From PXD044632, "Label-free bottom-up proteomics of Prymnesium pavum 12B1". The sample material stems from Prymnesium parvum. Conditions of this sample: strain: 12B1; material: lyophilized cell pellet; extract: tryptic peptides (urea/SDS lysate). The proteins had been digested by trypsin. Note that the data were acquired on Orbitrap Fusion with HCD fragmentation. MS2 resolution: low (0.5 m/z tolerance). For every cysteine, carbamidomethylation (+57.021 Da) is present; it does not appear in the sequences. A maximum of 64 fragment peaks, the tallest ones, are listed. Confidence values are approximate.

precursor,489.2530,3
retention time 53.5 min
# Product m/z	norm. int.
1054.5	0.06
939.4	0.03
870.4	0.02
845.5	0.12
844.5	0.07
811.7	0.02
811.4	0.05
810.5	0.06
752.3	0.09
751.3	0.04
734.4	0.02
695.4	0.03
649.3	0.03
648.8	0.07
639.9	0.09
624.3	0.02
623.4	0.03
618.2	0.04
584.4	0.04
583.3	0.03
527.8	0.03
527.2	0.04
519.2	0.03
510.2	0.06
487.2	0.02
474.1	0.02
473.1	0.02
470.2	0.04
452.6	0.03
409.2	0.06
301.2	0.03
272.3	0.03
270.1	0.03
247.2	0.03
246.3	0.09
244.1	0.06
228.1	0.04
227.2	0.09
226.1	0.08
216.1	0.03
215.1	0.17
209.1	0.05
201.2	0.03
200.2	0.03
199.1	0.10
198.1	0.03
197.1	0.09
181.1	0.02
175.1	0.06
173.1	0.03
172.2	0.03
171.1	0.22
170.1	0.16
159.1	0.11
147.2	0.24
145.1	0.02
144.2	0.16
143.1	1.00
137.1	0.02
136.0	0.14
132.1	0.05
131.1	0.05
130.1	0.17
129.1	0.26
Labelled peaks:
a2: 143.1
y1-H2O: 129.1
y1: 147.2
b2: 171.1
Imm-Y: 136.0
y2: 246.3
y7: 810.5
y3: 409.2
y9++: 527.2
y6: 695.4
a3: 272.3
First choice: GLELDKDNATYVK
How sure: near certain, 99%
Share of listed intensity explained: 43%
Backbone bonds with an ion: 7 of 12
Residues the ladder does not order: G1-L2, E3-L4, D5-K6, N8-T10